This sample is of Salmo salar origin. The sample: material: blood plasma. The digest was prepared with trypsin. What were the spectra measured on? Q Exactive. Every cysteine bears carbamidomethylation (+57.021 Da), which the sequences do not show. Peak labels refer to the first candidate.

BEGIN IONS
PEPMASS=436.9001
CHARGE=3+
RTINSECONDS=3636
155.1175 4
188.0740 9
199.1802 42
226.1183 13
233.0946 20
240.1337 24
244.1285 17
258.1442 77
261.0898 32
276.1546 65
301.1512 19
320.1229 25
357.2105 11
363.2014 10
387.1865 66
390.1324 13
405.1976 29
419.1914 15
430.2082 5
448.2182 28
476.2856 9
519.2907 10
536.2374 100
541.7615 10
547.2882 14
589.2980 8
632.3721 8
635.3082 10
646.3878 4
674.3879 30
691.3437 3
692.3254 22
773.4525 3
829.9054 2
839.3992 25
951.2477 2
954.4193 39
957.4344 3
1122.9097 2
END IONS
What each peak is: 199.1802: a2+; 233.0946: internal ME-CO; 244.1285: internal KD; 258.1442: y2-H2O+; 261.0898: internal ME; 276.1546: y2+; 320.1229: internal DFG; 357.2105: internal LKD; 387.1865: y3-H2O+; 390.1324: internal MEE; 405.1976: y3+; 419.1914: internal DFGV; 448.2182: internal KDFG; 536.2374: y4+; 541.7615: y9++; 589.2980: y10-H2O++; 635.3082: y5+; 646.3878: a6+; 674.3879: b6+; 692.3254: y6+; 773.4525: b7+; 839.3992: y7+; 954.4193: y8+
Peptide matches:
* LLKDFGVMEEK (0.99)
Modified residues: none
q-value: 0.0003
Measured neutral mass: 1307.678 Da